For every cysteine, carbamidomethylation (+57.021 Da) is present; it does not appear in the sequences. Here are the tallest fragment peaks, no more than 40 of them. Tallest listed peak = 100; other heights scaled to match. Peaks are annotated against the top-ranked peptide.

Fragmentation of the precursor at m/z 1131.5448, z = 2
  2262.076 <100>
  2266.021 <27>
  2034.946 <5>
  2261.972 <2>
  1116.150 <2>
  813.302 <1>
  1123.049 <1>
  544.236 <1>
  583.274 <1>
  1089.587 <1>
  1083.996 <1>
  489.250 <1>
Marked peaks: y17 (2034.946), precursor-NH3++ (1123.049), precursor (2262.076)
Suggested sequence: GGLPPEDAEKTEDQLKDEYK (prob. 60%)
Observed mass: 2261.075 Da

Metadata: The biological source of the sample is Caulobacter vibrioides NA1000. The sample: strain: NA1000; material: whole cells. The protease here was trypsin. Instrument for these spectra: timsTOF Pro.